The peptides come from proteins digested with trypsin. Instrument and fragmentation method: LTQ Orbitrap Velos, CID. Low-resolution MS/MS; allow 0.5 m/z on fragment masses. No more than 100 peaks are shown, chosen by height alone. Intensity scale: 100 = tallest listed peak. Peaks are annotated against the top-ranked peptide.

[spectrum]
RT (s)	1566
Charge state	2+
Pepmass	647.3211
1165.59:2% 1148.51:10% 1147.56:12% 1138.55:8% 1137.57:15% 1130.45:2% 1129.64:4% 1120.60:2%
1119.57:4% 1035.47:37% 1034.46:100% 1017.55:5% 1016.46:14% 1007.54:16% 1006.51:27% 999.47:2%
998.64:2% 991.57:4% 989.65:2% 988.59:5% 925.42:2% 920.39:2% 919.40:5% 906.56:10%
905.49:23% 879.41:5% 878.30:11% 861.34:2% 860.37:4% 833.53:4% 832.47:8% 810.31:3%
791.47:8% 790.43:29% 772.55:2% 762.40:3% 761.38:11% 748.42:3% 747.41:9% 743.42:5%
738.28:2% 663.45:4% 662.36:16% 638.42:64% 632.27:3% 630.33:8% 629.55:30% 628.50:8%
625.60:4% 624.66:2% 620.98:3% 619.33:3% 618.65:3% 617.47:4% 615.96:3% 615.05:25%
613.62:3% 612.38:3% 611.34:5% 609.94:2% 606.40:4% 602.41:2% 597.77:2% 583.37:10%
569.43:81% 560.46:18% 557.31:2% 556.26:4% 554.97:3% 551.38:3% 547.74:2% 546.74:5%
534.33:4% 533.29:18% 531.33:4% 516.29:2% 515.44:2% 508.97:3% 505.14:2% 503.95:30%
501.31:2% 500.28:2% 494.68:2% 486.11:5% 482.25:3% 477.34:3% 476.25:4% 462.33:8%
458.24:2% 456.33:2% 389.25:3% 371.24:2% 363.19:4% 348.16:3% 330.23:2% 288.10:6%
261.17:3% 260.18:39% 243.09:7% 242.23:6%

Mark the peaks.
462.33 y(4)+, 533.29 y(5)+ +A, 662.36 y(6)+ +E, 790.43 y(7)+ +K, 905.49 y(8)+ +D, 1006.51 y(9)+ +T, 503.95 y(9)++, 1137.57 y(10)+ +M, 569.43 y(10)++, 288.10 b(3)+ +GVM, 389.25 b(4)+ +T, 632.27 b(6)+ +DK, 761.38 b(7)+ +E, 832.47 b(8)+ +A, 919.40 b(9)+ +S, 1034.46 b(10)+ +D, 1147.56 b(11)+ +L, 242.23 y(2)-H2O+, 516.29 y(5)-NH3+, 988.59 y(9)-H2O+, 560.46 y(10)-H2O++, 371.24 b(4)-H2O+, 743.42 b(7)-H2O+, 1016.46 b(10)-H2O+, 476.25 a(5)+, 260.18 y(2)+ or a(3)+, 638.42 precursor-H2O++, 534.33 y(5)+ 13C, 663.45 y(6)+ 13C, 762.40 b(7)+ 13C, 791.47 y(7)+ 13C, 833.53 b(8)+ 13C, 906.56 y(8)+ 13C, 920.39 b(9)+ 13C, 989.65 y(9)-H2O+ 13C, 1007.54 y(9)+ 13C, 1017.55 b(10)-H2O+ 13C, 1035.47 b(10)+ 13C, 1138.55 y(10)+ 13C, 1148.51 b(11)+ 13C

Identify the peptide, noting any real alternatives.
GVMTDKEASDLK
Conf.: 0.99

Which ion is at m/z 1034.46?
What appears at m/z 1034.46 is b(10)+, namely the first 10 residues (GVMTDKEASD), charge 1+.

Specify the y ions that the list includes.
y4, y5, y6, y7, y8, y9 and y10.